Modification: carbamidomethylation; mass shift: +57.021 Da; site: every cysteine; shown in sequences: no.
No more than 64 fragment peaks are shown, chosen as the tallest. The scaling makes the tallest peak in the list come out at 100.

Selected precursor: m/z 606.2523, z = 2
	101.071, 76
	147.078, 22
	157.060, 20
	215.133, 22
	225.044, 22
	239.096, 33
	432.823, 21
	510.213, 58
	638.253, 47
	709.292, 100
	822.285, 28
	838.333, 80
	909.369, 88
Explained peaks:
638.253 → y(5)
709.292 → y(6)
838.333 → y(7)
909.369 → y(8)
510.213 → y(9)-H2O 2+
157.060 → b(2)-H2O
147.078 → a(2)
101.071 → imm. Q
Proposed peptide: SSQAEACSESR
Probability: 90%
Monoisotopic mass: 1210.4884 Da
Explained intensity: 80%
Cleavages seen: 4 of 10
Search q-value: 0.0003
Protein's organism: Homo sapiens
Stretches of unproven order: S1-Q3, C7-R11

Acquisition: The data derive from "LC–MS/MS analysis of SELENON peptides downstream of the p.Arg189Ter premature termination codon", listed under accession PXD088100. Sample organism: Homo sapiens. Conditions of this sample: strain: HEK293; material: cultured cells; genotype: expressing SELENON R189* nonsense variant (FLAG-tagged); treatment: sodium selenite; dose: 1 µM; extract: whole-cell lysate, gel-separated. Proteins were digested with trypsin. Data were collected with HCD fragmentation on Q Exactive.